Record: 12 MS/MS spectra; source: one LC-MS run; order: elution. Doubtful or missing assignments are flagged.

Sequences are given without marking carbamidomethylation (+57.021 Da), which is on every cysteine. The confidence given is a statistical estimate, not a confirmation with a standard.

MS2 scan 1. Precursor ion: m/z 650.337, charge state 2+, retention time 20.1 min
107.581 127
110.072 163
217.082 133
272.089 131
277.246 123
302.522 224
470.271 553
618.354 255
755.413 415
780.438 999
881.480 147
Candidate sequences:
1. GADTSLHAITGTR, probability 0.60
Fragment matches:
755.413,y7
618.354,y6
110.072,imm(H)

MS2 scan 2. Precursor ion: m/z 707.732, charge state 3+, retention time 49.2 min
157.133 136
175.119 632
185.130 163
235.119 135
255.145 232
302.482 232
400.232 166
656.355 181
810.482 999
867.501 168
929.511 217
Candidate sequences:
1. RVAILAADGVERVELEQPR, probability 0.60
Fragment matches:
810.482,b8
175.119,y1
255.145,y2-NH3
656.355,y11^2
867.501,b9
400.232,y3
185.130,internal AI
157.133,internal AI-CO

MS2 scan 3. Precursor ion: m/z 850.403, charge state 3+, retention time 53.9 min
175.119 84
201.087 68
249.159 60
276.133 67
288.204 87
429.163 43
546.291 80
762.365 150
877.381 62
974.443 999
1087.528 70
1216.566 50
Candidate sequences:
1. EAFQLHQLNHDEIPDTDEELR, probability 0.90
Fragment matches:
974.443,y8
762.365,y6
288.204,y2
175.119,y1
546.291,y4
1087.528,y9
201.087,b2
276.133,internal FQ
877.381,y7
1216.566,y10
429.163,internal PDTD

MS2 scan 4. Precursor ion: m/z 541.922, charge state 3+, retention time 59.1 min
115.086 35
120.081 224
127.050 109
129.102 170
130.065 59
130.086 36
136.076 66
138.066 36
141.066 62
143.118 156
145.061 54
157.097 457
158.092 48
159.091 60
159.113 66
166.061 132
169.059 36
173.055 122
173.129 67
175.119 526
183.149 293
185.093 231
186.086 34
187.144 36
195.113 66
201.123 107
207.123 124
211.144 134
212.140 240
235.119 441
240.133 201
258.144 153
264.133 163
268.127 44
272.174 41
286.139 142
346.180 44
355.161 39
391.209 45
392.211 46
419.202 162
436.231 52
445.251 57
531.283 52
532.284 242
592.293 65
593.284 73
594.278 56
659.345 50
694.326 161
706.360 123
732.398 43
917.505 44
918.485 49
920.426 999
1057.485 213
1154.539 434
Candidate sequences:
1. DGISPPHPEGFWER, probability 0.99
Fragment matches:
920.426,y7
175.119,y1
157.097,internal SP-CO
235.119,internal PH
1154.539,y9
185.093,internal SP
120.081,imm(F)
1057.485,y8
419.202,internal SPPH
694.326,y5
258.144,a3
286.139,b3
207.123,internal PH-CO
173.055,b2
201.123,internal IS
173.129,internal IS-CO
195.113,internal PP
159.091,imm(W)
145.061,a2
158.092,y1-NH3
268.127,b3-H2O
355.161,b4-H2O

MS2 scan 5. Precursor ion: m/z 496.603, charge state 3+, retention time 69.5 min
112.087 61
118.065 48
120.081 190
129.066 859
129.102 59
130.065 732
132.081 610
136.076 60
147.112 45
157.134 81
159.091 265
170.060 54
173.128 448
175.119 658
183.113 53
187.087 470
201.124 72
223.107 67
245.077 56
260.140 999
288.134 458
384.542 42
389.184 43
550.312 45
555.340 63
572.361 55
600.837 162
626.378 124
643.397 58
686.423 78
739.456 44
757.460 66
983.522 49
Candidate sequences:
1. TWTVDELAAAVRR, probability 0.90
Fragment matches:
260.140,a2
175.119,y1
288.134,b2
173.128,internal TV-CO
159.091,imm(W)
600.837,y11^2
626.378,y6-NH3
201.124,internal TV
555.340,y5-NH3
112.087,imm(R-NH3)
643.397,y6
245.077,internal DE
572.361,y5
183.113,internal TV-H2O
983.522,y9-NH3
550.312,y10^2
739.456,y7-NH3
389.184,b3

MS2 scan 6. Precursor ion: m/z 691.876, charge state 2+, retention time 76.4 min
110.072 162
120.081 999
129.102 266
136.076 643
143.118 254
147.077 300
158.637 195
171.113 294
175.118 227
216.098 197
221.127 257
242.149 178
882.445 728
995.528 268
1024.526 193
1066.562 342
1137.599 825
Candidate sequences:
1. LQEHVAGFLAAVAG, probability 0.90
Fragment matches:
120.081,imm(F)
1137.599,b11
882.445,b8
1066.562,b10
147.077,y2
171.113,internal VA
995.528,b9
143.118,internal VA-CO
242.149,b2
110.072,imm(H)

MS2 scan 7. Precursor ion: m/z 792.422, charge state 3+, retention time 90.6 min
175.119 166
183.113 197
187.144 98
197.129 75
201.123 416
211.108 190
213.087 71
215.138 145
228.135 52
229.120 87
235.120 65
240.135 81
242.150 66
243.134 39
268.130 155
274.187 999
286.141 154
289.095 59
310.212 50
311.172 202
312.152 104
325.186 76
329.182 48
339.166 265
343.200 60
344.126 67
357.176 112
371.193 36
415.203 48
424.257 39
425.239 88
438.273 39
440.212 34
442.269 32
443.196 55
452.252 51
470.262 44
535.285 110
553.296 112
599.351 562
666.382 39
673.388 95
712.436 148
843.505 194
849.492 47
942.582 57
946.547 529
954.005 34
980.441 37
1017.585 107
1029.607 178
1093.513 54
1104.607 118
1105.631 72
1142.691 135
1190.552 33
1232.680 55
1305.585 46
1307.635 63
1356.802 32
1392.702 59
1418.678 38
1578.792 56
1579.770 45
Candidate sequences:
1. EVGALTLLDACQSAPHLPLDVR, probability 0.99
Fragment matches:
274.187,y2
599.351,y5
946.547,y8
201.123,a2
339.166,b4-H2O
211.108,b2-H2O
175.119,y1
268.130,b3-H2O
286.141,b3
712.436,y6
215.138,internal LT
1104.607,y10
553.296,b6-H2O
357.176,b4
1017.585,y9
187.144,internal LT-CO
425.239,internal PLDV
229.120,b2
197.129,internal LT-H2O
242.150,internal GAL
235.120,internal PH
343.200,internal GALT
289.095,internal CQ
1392.702,y12
1232.680,y11
228.135,internal VGA
452.252,b5-H2O
329.182,a4
849.492,y7
470.262,b5
666.382,b7-H2O
442.269,a5
Likely interfering peptide: MPDVLSVGLGGGTIIR, 2+, precursor 792.94. Ions: b3 344.126, b4 443.196, y9 843.505, y11 1029.607, y12 1142.691

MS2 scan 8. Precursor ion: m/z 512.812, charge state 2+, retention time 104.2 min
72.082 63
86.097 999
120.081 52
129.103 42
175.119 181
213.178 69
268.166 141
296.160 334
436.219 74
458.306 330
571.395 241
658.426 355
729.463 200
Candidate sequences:
1. [Gln->pyro-Glu]-QALASLGLLR, probability 0.99
Fragment matches:
86.097,imm(L/I)
658.426,y6
296.160,b3
458.306,y4
571.395,y5
729.463,y7
175.119,y1
268.166,a3
436.219,b5-H2O

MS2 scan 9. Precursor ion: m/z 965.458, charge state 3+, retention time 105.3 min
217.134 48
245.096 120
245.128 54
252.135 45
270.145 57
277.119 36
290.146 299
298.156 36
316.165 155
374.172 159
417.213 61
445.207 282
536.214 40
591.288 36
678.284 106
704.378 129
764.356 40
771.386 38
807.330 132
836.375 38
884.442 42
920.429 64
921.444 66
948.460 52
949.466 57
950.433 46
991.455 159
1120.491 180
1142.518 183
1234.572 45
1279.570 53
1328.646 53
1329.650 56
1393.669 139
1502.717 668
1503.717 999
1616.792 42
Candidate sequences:
1. APFEPM[Oxidation]PAGVEHIPATIEALEAAMDDR, probability 0.90
Fragment matches:
1503.717,y14 isotope
1502.717,y14
290.146,y2
445.207,b4
1142.518,b11
1120.491,y10
374.172,internal PFE
991.455,y9
316.165,b3
807.330,y7
245.096,internal PM[Oxidation]
678.284,y6
417.213,a4
270.145,internal PAT
245.128,internal PF
1279.570,b12
217.134,internal PF-CO
252.135,internal PAT-H2O
536.214,y4
298.156,b3-H2O
277.119,internal FE
591.288,internal PAGVEH

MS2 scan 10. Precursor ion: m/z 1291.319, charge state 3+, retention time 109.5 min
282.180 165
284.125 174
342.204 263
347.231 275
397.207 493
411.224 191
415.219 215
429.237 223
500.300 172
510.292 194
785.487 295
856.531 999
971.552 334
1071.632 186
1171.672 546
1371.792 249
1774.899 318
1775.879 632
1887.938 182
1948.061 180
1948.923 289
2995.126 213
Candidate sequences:
1. ILDSVFAGLAFYDGDGALVNDM[Oxidation]AESITVDAPNKVTVK, probability 0.60
Fragment matches:
856.531,y8
1171.672,y11
971.552,y9
785.487,y7
347.231,y3
342.204,b3
1371.792,y13
429.237,b4
415.219,internal LDSV
510.292,b5-H2O
411.224,b4-H2O
284.125,internal DAP

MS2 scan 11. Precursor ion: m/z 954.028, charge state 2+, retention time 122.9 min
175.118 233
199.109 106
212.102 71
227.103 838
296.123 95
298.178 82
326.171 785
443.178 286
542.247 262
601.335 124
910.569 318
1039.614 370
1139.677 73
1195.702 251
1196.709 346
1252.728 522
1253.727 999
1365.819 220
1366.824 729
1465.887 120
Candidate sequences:
1. DTPEVLGGVEPLVEIIAR, probability 0.90
Fragment matches:
326.171,internal PEV
1252.728,y12
1039.614,y9
1196.709,y11 isotope
910.569,y8
443.178,b4
542.247,b5
1195.702,y11
175.118,y1
1365.819,y13
296.123,b3-H2O

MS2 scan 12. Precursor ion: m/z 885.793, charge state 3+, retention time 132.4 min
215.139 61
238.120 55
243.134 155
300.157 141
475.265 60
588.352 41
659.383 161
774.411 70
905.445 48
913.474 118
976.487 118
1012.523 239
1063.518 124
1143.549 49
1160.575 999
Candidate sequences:
1. IEVNTELNVLADAIPSAMDALSVGGR, probability 0.90
Fragment matches:
1160.575,y12
1012.523,b9
659.383,y7
243.134,b2
300.157,internal LAD
1063.518,y11
976.487,y10
913.474,b8
774.411,y8
215.139,a2
475.265,y5
1143.549,y12-NH3
905.445,y9
588.352,y6

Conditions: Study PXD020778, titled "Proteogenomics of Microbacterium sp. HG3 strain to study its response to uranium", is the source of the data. In terms of species, the sample is from Microbacterium sp. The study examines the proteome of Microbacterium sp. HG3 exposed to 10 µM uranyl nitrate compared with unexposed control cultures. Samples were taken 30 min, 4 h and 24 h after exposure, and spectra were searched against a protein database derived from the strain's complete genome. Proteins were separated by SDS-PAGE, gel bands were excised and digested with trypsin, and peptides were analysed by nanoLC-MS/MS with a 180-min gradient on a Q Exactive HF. Sample conditions: strain: HG3. Digest: trypsin. MS used: Q Exactive HF.